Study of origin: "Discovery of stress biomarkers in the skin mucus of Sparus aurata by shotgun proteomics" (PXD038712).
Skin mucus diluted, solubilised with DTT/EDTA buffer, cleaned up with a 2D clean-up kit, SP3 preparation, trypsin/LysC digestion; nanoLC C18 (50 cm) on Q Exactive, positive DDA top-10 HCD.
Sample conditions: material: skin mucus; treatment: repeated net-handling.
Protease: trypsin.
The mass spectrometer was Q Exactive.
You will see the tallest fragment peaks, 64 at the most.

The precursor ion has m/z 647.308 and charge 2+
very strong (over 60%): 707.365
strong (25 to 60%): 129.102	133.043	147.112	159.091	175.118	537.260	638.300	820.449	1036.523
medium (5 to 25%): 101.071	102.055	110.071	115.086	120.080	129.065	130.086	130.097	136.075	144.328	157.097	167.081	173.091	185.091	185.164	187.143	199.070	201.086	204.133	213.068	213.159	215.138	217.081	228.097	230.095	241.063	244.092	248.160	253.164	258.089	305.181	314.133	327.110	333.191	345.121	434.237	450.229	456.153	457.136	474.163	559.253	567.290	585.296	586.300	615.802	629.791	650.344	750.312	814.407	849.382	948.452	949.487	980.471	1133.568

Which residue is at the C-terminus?
Arginine (R).

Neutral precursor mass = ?
The value is 1292.601 Da, the product of (m/z − 1.00728) and 2.

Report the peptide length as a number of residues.
Residue count: 12.

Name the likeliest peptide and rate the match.
#1 C[Carbamidomethyl]PSELGLSSTSR, very high, 99%

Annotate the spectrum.
102.055 (imm E), 133.043 (a1), 157.097 (int(PS-CO)), 167.081 (int(PS-H2O)), 175.118 (y1), 185.091 (int(PS)), 199.070 (int(SE-H2O)), 217.081 (int(SE)), 230.095 (a2), 258.089 (b2), 314.133 (int(PSE)), 327.110 (b3-H2O), 345.121 (b3), 450.229 (y4), 456.153 (b4-H2O), 474.163 (b4), 537.260 (y5), 567.290 (y11²⁺), 638.300 (parent-H2O²⁺), 650.344 (y6), 707.365 (y7), 820.449 (y8), 949.487 (y9), 1036.523 (y10), 1133.568 (y11)

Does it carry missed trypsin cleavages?
None present.

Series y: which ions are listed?
y1, y4, y5, y6, y7, y8, y9, y10 and y11.